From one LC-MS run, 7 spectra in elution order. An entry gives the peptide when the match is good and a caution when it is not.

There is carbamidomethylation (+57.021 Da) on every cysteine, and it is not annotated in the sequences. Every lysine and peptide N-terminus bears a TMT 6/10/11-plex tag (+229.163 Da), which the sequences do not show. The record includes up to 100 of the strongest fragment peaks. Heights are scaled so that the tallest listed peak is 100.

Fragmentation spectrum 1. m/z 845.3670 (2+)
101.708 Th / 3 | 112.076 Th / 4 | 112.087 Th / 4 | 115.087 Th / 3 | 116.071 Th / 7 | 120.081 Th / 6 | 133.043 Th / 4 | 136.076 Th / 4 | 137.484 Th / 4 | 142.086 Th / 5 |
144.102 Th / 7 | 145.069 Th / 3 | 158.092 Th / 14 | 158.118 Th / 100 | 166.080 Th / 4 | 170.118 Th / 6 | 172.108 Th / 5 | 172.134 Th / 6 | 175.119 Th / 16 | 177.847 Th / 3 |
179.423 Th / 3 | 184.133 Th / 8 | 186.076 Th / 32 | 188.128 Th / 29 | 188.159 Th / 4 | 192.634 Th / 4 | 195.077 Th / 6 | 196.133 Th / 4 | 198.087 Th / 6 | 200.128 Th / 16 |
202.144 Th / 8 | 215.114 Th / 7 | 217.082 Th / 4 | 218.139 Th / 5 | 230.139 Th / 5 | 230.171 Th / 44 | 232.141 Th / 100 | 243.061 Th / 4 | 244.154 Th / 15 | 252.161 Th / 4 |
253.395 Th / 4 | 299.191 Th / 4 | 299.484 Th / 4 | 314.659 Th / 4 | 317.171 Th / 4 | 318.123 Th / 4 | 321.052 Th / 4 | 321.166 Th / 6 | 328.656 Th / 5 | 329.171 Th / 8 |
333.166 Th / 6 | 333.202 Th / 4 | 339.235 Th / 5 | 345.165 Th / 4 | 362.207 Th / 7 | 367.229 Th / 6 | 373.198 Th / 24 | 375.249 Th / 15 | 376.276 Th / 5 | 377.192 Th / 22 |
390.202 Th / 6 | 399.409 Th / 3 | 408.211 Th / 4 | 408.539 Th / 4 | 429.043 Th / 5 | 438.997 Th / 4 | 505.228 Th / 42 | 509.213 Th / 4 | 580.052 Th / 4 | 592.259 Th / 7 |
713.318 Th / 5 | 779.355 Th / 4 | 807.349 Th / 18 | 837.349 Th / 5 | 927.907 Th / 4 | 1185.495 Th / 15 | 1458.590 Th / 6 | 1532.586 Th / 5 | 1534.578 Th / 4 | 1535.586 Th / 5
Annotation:
ion	m/z
Imm-R-NH3	112.09
Imm-F	120.08
Imm-C(cam)	133.04
y1-NH3	158.09
y1	175.12
y2-NH3	215.11
intact tag	230.17
y2	232.14
a1	362.21
b1	390.20
b2	505.23
b3	592.26
a5	779.36
b5	807.35
y10	1185.50
b10	1458.59
Best match: CDSSQFQCTN(+0.98)GR
ID confidence: 90%
PTMs: deamidation on N10; Share of listed intensity explained: 37%; Precursor neutral mass: 1688.719 Da; Stretches of unproven order: S4-Q5, F6-N10

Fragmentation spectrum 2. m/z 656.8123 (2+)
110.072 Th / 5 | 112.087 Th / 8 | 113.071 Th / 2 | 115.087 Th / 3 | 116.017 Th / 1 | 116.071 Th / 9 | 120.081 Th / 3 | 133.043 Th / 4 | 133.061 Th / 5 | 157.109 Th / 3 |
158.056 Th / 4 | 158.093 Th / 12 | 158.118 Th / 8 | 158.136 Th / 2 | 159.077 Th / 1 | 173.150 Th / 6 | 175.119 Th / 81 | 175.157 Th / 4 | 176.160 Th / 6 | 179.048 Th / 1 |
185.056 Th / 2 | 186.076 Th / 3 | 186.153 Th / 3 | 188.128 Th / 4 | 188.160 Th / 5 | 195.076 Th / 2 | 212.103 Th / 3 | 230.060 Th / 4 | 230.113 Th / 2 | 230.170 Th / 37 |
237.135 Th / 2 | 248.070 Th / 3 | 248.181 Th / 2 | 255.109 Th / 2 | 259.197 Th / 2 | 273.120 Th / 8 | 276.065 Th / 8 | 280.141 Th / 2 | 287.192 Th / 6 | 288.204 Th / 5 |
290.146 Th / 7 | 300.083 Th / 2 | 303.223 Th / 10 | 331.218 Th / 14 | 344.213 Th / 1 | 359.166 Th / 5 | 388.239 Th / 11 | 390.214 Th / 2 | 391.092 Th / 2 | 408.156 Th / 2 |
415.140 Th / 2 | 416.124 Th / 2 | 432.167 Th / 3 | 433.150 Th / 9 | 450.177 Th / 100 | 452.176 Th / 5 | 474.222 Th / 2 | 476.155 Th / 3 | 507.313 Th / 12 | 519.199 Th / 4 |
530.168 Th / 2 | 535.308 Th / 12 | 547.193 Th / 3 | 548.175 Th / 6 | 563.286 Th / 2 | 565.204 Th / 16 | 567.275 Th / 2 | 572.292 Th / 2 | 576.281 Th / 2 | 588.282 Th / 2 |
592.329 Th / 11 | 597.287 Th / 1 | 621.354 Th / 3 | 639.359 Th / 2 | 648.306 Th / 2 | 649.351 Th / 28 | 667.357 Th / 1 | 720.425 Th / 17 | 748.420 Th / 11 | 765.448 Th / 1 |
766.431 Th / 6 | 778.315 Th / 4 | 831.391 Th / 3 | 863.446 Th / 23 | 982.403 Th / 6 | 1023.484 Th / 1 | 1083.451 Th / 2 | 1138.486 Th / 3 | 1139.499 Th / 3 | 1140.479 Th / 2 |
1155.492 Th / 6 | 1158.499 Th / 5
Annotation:
ion	m/z
Imm-R-NH3	112.09
Imm-F	120.08
Imm-C(cam)	133.04
y1-H2O	157.11
y1-NH3	158.09
y1	175.12
intact tag	230.17
internal N(+0.98)C-CO	248.07
y2-NH3	273.12
internal N(+0.98)C	276.07
y2	290.15
a1	303.22
b1	331.22
b2	388.24
internal N(+0.98)CD	391.09
y3-H2O	432.17
y3-NH3	433.15
y3	450.18
a3	507.31
b3	535.31
y4-H2O	547.19
y4-NH3	548.18
y4	565.20
b4	592.33
a5	621.35
b5	649.35
a6	720.43
b6	748.42
y7	778.32
b7	863.45
y9	982.40
b8	1023.48
Best match: TGFGGVN(+0.98)CDR
ID confidence: 99%
PTMs: deamidation on N7; Share of listed intensity explained: 72%; Precursor neutral mass: 1311.610 Da; Stretches of unproven order: none

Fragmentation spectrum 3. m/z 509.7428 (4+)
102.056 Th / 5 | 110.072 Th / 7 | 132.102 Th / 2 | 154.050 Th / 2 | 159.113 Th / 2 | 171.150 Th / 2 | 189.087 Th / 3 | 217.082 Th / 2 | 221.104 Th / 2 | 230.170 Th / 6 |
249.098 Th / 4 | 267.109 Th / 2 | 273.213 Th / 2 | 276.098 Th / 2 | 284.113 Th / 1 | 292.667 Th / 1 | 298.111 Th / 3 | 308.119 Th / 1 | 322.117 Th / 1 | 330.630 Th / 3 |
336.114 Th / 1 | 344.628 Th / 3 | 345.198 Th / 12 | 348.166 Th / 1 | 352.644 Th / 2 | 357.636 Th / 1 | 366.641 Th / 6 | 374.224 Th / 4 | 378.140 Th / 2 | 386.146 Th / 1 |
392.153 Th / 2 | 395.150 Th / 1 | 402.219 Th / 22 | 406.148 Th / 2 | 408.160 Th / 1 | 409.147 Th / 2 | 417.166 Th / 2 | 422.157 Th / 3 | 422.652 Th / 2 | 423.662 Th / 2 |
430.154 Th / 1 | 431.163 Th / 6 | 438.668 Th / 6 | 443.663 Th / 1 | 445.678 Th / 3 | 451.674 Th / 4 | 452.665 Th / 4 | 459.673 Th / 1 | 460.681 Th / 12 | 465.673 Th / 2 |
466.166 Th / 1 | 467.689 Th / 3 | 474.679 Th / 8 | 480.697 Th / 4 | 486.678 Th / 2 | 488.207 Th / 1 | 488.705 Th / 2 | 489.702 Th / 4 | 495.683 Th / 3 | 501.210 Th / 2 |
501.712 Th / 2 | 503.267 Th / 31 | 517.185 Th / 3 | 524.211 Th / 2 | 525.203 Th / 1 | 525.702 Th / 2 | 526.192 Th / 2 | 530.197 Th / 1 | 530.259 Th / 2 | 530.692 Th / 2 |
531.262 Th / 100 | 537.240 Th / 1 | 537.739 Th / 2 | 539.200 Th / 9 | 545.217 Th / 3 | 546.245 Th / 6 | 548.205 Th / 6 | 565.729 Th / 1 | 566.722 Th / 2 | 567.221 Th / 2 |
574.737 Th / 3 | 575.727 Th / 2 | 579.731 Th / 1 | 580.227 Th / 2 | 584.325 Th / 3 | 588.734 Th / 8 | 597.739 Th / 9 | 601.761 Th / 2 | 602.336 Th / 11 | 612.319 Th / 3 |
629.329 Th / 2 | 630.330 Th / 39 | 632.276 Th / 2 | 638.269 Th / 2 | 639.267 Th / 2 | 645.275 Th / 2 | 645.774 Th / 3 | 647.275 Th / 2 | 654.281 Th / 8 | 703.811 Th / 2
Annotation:
ion	m/z
Imm-E	102.06
Imm-H	110.07
y1	132.10
internal SE-CO	189.09
internal SE	217.08
intact tag	230.17
b1	345.20
a2	374.22
b2	402.22
a3	503.27
b3	531.26
y9-H2O++	537.24
y9-H2O++ iso1	537.74
y9++	546.25
y10-H2O++	601.76
a4	602.34
b4-H2O	612.32
b4	630.33
y11-NH3++	645.77
y11++	654.28
y12++	703.81
Best match: DGEVVSEATQQQHEVL with a calcium ion in place of two protons (+37.947 Da); the site is not settled
ID confidence: 40%
Lower-ranked matches: none of these, probability 60%
Precursor neutral mass: 2034.942 Da

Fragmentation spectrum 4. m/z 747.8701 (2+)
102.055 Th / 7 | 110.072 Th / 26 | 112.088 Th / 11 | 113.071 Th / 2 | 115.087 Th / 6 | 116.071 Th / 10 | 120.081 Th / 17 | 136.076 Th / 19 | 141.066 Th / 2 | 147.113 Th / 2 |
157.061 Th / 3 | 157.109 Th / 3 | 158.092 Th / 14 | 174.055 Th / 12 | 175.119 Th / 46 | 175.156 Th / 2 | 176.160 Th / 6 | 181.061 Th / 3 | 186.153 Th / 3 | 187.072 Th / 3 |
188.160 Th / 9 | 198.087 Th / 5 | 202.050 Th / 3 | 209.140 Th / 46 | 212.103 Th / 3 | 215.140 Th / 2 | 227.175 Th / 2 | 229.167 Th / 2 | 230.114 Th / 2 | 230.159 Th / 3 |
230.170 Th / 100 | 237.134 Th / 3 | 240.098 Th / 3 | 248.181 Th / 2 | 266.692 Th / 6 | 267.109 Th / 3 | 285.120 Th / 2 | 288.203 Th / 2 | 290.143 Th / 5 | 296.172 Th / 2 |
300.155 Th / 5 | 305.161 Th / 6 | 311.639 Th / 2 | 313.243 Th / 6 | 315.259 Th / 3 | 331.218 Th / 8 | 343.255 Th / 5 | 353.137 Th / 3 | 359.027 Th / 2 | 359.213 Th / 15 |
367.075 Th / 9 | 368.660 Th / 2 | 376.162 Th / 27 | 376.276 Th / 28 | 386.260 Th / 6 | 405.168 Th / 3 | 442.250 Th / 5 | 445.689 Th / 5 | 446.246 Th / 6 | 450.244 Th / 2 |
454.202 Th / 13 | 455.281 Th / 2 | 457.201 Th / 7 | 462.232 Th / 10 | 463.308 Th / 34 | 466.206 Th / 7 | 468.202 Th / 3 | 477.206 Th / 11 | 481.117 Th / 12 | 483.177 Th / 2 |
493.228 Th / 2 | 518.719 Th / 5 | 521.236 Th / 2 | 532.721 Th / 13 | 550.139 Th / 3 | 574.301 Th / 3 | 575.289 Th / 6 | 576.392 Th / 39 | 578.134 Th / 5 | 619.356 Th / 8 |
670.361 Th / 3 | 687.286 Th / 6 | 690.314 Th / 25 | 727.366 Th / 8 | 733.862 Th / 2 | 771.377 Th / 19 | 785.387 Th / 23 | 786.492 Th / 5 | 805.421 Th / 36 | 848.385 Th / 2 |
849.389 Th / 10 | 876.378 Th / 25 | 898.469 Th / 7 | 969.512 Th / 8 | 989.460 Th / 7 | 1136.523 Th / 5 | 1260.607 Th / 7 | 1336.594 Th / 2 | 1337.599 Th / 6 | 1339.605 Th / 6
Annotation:
ion	m/z
Imm-E	102.06
Imm-R-NH3	112.09
y1-H2O	157.11
y1-NH3	158.09
y1	175.12
intact tag	230.17
internal GEL	300.16
a1	331.22
b1	359.21
y2-NH3	376.16
b2	446.25
b3	575.29
y4	619.36
b4	690.31
y6	805.42
a6	848.39
b6	876.38
b7	989.46
y9	1136.52
Best match: ESEDGELLW(+31.99)R
ID confidence: 90%
PTMs: dioxidation on W9; Share of listed intensity explained: 37%; Precursor neutral mass: 1493.726 Da; Stretches of unproven order: G5-E6, L8-W9

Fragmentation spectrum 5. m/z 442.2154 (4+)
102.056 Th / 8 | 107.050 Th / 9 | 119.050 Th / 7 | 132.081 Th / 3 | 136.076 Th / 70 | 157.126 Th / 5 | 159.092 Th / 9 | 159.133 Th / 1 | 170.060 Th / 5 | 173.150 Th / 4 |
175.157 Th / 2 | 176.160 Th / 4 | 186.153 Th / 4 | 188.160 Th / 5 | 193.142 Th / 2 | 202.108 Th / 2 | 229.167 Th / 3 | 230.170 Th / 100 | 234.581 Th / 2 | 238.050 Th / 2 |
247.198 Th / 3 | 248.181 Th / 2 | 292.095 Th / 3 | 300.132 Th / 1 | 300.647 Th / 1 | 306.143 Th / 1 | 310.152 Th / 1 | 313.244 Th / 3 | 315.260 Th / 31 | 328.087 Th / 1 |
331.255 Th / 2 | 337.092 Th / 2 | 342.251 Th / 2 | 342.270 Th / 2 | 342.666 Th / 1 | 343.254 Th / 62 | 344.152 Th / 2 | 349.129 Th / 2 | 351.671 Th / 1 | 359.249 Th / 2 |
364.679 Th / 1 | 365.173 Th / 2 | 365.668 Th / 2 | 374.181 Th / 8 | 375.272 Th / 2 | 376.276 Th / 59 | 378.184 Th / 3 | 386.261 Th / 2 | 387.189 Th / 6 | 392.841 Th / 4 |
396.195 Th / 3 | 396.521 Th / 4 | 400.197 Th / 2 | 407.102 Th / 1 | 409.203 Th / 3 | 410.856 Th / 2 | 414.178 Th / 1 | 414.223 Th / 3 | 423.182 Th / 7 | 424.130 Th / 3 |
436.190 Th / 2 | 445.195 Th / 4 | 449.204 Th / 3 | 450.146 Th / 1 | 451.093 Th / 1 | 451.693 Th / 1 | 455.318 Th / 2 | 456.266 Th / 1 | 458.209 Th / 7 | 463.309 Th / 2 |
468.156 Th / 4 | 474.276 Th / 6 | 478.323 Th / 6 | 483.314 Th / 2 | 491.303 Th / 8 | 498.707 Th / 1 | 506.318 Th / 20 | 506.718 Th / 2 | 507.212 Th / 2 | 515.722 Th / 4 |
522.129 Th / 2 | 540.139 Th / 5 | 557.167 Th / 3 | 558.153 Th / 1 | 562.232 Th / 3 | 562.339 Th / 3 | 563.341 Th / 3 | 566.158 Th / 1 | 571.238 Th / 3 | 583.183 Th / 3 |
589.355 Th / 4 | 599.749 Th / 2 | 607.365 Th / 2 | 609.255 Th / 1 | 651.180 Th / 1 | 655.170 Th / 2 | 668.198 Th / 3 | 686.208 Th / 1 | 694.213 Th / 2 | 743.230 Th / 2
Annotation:
ion	m/z
Imm-E	102.06
Imm-Y	136.08
Imm-W	159.09
intact tag	230.17
a1	315.26
b1	343.25
y1-NH3	359.25
y1	376.28
y5-H2O++	449.20
y5++	458.21
y2-NH3	474.28
a2	478.32
y2	491.30
b2	506.32
y6-H2O++	506.72
y6-NH3++	507.21
y6++	515.72
internal DWE(+37.95)A	540.14
y3	562.34
y7-H2O++	571.24
b3-H2O	589.36
b3	607.37
Best match: LYTEDWEADK plus a calcium ion in place of two protons (+37.947 Da), site not determined
ID confidence: 90%
Precursor neutral mass: 1764.832 Da

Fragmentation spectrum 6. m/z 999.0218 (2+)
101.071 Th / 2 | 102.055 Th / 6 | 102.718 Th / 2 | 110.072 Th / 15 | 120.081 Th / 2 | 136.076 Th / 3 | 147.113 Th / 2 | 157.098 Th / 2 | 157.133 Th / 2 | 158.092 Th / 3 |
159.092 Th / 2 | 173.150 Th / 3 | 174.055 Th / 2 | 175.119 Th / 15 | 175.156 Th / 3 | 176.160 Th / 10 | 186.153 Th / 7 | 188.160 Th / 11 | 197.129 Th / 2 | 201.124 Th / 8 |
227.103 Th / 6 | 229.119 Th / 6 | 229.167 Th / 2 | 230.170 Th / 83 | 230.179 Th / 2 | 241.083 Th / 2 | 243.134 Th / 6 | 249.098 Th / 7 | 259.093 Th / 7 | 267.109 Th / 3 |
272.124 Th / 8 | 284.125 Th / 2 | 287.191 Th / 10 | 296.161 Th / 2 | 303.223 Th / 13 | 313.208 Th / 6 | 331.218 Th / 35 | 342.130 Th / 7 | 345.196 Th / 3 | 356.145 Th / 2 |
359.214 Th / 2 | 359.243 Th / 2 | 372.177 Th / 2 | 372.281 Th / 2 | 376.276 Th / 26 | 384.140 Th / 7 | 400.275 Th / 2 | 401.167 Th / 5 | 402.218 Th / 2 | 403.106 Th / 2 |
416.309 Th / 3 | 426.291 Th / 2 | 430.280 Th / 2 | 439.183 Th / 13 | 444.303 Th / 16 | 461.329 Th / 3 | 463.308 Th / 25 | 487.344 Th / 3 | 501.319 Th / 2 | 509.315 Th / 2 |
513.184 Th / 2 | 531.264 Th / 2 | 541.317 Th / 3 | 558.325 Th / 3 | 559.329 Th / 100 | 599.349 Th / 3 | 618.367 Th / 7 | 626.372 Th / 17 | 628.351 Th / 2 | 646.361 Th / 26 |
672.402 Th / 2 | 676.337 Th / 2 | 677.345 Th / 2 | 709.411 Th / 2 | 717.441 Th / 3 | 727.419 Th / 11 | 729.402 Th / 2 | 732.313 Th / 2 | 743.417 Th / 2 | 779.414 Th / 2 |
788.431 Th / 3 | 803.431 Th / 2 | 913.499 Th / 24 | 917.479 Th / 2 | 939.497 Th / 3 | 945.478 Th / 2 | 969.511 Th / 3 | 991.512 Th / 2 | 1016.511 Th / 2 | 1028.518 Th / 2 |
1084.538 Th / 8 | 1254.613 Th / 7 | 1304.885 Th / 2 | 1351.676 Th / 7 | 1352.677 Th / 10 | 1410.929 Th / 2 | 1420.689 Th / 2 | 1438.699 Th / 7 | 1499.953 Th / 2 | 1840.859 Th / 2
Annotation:
ion	m/z
Imm-E	102.06
Imm-Y	136.08
Imm-W	159.09
internal LD-CO	201.12
internal PE	227.10
internal LD	229.12
intact tag	230.17
a1	303.22
b1	331.22
internal PED	342.13
y1	376.28
a2	416.31
b2-H2O	426.29
internal PPED	439.18
b2	444.30
y2	463.31
b3-H2O	541.32
b3	559.33
a4	618.37
y3	626.37
b4-H2O	628.35
b4	646.36
y9++	676.34
y4-H2O	709.41
y4	727.42
b5	743.42
y5	913.50
b7	969.51
y6	1028.52
b8	1084.54
y8	1254.61
y9	1351.68
y9 iso1	1352.68
y10-H2O	1420.69
y10	1438.70
Best match: TLDSPPEDWTYSK
ID confidence: 99%
PTMs: only the fixed ones; Share of listed intensity explained: 68%; Precursor neutral mass: 1996.029 Da; Stretches of unproven order: P6-E7

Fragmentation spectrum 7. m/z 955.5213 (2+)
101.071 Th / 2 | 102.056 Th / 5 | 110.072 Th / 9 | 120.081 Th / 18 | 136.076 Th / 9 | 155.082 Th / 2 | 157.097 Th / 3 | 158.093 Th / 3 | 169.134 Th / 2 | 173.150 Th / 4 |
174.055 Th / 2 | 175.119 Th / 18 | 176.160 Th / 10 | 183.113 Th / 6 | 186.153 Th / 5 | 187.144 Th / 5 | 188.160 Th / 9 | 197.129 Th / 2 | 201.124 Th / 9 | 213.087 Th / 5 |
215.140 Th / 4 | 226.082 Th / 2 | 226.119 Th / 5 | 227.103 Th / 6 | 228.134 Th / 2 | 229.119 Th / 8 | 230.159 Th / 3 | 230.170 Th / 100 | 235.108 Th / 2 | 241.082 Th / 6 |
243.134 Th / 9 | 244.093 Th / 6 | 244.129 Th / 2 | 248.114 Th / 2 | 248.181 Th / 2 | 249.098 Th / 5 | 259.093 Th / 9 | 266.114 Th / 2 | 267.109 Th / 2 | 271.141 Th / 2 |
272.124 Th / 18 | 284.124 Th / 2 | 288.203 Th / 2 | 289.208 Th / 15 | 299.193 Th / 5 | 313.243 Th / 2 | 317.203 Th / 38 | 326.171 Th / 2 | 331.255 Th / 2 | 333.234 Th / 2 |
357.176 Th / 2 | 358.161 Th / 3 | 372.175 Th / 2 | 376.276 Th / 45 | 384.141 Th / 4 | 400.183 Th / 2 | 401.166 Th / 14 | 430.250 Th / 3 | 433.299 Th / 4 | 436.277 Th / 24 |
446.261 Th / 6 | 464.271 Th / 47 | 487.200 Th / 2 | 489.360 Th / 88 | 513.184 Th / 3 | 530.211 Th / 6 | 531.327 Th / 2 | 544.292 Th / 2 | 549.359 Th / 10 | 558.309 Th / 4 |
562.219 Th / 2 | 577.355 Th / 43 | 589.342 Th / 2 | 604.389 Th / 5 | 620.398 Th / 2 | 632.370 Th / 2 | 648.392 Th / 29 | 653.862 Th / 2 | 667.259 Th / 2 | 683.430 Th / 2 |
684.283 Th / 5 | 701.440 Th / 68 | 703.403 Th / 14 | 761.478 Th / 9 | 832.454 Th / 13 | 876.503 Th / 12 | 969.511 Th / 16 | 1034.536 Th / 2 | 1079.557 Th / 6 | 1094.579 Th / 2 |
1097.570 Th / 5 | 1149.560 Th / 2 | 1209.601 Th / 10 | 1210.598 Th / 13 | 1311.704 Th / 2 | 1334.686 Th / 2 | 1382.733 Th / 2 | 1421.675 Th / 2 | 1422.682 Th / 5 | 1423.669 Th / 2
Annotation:
ion	m/z
Imm-F	120.08
internal LD-CO	201.12
internal DP	213.09
internal LD	229.12
intact tag	230.17
a1	289.21
b1	317.20
internal PDL	326.17
y1	376.28
a2	436.28
b2-H2O	446.26
b2	464.27
y2	489.36
a3	549.36
internal LDW(+31.99)D	562.22
b3	577.36
y3	604.39
a4	620.40
b4	648.39
y4-H2O	683.43
y4	701.44
b5	761.48
b6	876.50
y6	1034.54
b7	1094.58
y7	1149.56
b8	1209.60
b8 iso1	1210.60
b10	1421.68
Best match: SFLALDW(+31.99)DPDLK
ID confidence: 90%
PTMs: dioxidation on W7; Share of listed intensity explained: 65%; Precursor neutral mass: 1909.028 Da; Stretches of unproven order: none

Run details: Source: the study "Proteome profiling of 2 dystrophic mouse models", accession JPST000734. The sample was sourced from Mus musculus. The sample: strain: C57BL/6 background; material: tibialis anterior muscle; health: mixed: healthy and Duchenne muscular dystrophy models; multiplexed genotypes: wild type, mdx, mdx52 (3 mice each); fraction: IEF fraction 15. enzyme=trypsin. Setup: Q Exactive, HCD.